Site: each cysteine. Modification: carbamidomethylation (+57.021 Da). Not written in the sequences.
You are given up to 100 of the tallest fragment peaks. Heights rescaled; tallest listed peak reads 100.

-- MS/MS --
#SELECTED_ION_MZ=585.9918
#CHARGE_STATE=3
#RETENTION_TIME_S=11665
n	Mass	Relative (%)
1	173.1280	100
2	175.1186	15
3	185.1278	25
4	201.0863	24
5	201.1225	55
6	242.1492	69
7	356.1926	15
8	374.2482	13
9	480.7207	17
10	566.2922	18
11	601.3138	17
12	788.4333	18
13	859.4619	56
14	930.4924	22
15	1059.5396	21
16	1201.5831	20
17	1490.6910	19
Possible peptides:
1. SLLQLAAEAADLADKAR, 99%
Precursor mass error: +0.5 ppm | Share of listed intensity explained: 83% | Backbone bonds with an ion: 8 of 16 | Protein match: Dihydrolipoyllysine-residue acetyltransferase component of pyruvate dehydrogenase complex (aceF, Q59638) | Residues: 435-451 | Organism: Pseudomonas aeruginosa
Ion assignments: 173.1280 a2+, 175.1186 y1+, 185.1278 int. LA, 201.0863 int. AE, 201.1225 b2+, 242.1492 int. LQ, 374.2482 y3+, 601.3138 y12++, 788.4333 y7+, 859.4619 y8+, 930.4924 y9+, 1059.5396 y10+

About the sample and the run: Sample species: Pseudomonas aeruginosa PAO1. Recorded for this sample: material: cells; medium: M9 minimal medium; time: 16 h (mid-log phase). Proteolysis was carried out with trypsin. Instrument of acquisition: Q Exactive.